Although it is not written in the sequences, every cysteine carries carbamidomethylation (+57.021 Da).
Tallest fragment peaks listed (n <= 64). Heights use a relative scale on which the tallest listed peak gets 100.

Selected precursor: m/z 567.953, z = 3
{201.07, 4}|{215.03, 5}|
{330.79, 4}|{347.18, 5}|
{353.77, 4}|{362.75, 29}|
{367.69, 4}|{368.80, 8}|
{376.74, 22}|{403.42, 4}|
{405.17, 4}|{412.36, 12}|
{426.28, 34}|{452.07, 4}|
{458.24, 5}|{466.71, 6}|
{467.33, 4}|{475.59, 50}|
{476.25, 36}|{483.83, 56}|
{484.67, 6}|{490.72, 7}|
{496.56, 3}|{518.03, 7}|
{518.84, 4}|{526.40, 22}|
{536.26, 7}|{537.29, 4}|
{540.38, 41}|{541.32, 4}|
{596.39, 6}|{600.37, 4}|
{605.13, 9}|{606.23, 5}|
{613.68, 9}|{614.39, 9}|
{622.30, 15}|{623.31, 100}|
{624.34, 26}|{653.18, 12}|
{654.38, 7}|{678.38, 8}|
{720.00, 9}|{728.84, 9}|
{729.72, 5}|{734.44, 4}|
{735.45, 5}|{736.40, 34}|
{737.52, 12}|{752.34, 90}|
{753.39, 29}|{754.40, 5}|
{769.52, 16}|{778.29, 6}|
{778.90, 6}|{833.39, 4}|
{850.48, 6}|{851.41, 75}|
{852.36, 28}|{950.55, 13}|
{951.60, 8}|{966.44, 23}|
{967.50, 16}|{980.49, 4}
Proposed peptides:
1. M(ox)RYEGVVDIFQ(deam)TVK, probability 0.99
Chemical formula: C76H120N18O24S
Calculated mass: 1700.8444 Da
Intensity explained: 74%
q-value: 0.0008
Neutral mass: 1700.837 Da
Residues the ladder does not order: M1-G5, V7-D8, V13-K14
Peak annotations:
347.18 y3 +TVK
476.25 y4 +Q(deam)
623.31 y5 +F
736.40 y6 +I
368.80 y6++
950.55 y8 +VD
475.59 y8++
653.18 b5
752.34 b6 +V
376.74 b6++
966.44 b8 +VD
483.83 b8++
540.38 b9++ +I
613.68 b10++ +F
678.38 b11++ +Q(deam)
728.84 b12++ +T
458.24 y4-H2O
720.00 b12-H2O++
426.28 y7++ or b7++
769.52 b13-H2O++ or y13-NH3++
851.41 y7 or b7
624.34 y5 iso1
654.38 b5 iso1
737.52 y6 iso1
753.39 b6 iso1
951.60 y8 iso1
967.50 b8 iso1

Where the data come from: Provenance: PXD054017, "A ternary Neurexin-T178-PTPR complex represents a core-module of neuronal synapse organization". Species in the dataset: Mus musculus and Rattus norvegicus. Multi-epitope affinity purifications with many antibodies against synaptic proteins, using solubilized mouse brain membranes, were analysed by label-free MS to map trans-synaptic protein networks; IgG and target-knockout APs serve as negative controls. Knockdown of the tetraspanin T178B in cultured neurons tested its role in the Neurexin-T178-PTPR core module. Recorded for this sample: material: brain membrane fraction; treatment: affinity purification with anti-PTPRS; method: Orbitrap Elite, CID top10. Proteolytic enzyme: trypsin. How were the ions fragmented? By CID. Fragment m/z values are accurate only to about 0.5.